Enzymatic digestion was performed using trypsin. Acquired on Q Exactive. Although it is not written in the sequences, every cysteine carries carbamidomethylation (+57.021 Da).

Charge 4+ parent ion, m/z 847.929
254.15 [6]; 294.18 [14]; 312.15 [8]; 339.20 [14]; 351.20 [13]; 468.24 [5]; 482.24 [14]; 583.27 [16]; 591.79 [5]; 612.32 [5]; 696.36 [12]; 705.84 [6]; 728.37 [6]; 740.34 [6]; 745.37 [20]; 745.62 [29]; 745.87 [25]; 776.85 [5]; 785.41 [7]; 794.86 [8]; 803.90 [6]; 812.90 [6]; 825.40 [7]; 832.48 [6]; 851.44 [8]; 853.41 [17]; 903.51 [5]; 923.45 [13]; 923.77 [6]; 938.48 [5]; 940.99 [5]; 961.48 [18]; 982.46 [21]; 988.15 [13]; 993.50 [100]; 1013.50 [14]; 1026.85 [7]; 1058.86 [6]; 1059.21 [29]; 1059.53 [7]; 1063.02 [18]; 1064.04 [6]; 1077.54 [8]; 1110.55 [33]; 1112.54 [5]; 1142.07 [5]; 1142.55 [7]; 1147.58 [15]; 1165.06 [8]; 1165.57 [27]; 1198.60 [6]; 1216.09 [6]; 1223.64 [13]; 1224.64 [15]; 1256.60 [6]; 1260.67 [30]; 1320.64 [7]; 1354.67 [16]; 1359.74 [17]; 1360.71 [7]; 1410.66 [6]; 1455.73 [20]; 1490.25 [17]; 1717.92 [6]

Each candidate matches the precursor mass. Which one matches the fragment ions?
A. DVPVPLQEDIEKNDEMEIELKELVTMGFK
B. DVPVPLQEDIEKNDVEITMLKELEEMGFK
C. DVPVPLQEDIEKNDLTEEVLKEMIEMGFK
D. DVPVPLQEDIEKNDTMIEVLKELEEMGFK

B. b and y ions matched: 12 for A, 20 for B, 13 for C and 18 for D.

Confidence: secure
Fragment matches: 294.18: y2, 312.15: b3, 339.20: internal-PLQ, 351.20: y3, 468.24: internal-PLQE, 482.24: y4, 583.27: internal-PLQED, 612.32: y10^2+, 696.36: internal-PLQEDI, 728.37: y12^2+, 853.41: y7, 923.45: y23^3+, 982.46: y8, 993.50: b9, 1013.50: y17^2+, 1058.86: y27^3+, 1077.54: y18^2+, 1110.55: y9, 1142.07: y19^2+, 1198.60: y20^2+, 1223.64: y10, 1224.64: y10 13C, 1320.64: y22^2+, 1354.67: y11, 1455.73: y12